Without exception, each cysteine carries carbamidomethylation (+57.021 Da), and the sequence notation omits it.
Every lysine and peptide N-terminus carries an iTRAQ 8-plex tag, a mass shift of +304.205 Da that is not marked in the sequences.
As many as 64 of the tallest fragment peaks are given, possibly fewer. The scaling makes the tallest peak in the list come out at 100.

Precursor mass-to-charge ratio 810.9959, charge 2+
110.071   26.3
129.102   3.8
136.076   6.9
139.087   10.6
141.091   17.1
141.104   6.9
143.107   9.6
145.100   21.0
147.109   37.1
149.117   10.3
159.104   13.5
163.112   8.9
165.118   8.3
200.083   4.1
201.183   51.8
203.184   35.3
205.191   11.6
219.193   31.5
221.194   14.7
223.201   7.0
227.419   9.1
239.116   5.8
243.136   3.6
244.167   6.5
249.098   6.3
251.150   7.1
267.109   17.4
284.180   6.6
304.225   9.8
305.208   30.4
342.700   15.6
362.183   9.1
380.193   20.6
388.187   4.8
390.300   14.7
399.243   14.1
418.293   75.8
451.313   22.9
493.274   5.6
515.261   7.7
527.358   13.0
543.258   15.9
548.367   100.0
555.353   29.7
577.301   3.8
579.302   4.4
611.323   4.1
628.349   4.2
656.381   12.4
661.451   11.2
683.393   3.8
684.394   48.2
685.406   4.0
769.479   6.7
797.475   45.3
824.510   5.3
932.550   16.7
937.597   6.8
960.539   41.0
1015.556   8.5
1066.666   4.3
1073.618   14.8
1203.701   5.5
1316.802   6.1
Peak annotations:
y1 451.313
y2 548.367
y3 661.451
y4 824.510
y5 937.597
y7 1203.701
b1 418.293
b2 555.353
b3 684.394
b4 797.475
b4^2 399.243
b5 960.539
b6 1073.618
a1 390.300
a2 527.358
a4 769.479
a5 932.550
int HE-H2O 249.098
int HE 267.109
int HEL-H2O 362.183
int HEL 380.193
immonium H 110.071
immonium Y 136.076
whole tag 305.208
Shortlist:
1. IHELYLPK (0.99)
Mods: only the fixed ones; Formula: C63[13C]14H125N17[15N]2O18; Calculated monoisotopic mass: 1619.9860 Da; Share of listed intensity explained: 56%; Cleavages seen: 7 of 7; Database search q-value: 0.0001; Precursor neutral mass: 1619.977 Da; Order taken from the database: none

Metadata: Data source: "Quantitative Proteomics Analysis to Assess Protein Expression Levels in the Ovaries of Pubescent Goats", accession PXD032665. Sample species: Capra hircus. Sample conditions: strain: Anhui white goat; material: ovary; itraq mix: prepubertal and pubertal ovaries. The protease here was trypsin. The instrument was Q Exactive HF.